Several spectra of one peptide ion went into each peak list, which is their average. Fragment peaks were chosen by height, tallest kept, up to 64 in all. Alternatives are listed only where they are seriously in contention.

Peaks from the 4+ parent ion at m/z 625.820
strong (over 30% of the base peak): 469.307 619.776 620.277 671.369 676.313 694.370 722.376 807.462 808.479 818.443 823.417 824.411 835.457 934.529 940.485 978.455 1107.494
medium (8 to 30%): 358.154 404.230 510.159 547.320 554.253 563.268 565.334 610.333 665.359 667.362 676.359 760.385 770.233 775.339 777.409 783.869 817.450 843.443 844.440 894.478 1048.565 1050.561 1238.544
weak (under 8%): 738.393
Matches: {"VTVHLDGLVNTIMEC[+57.0215]FSDPKPK": "very high"}
Modified residues: carbamidomethylation on C15
Calculated monoisotopic mass: 2499.2502 Da
Cleavages seen: 12 of 21
Residues whose order the peaks leave open: V1-D6, S17-D18, P19-K22
Peak annotations:
m/z 469.307: y4
m/z 671.369: y6
m/z 818.443: y7
m/z 978.455: y8
m/z 1107.494: y9
m/z 554.253: y9 2+
m/z 1238.544: y10
m/z 619.776: y10 2+
m/z 676.313: y11 2+
m/z 783.869: y13 2+
m/z 665.359: b6
m/z 722.376: b7
m/z 835.457: b8
m/z 934.529: b9
m/z 1048.565: b10
m/z 775.339: y13-NH3 2+
m/z 824.411: y14-H2O 2+
m/z 817.450: b8-H2O
m/z 807.462: a8
m/z 510.159: C[+57.0215]FSD internal
m/z 620.277: y10 2+ 13C
m/z 808.479: a8 13C

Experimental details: Taxon: Zea mays. Fragmentation technique: CID.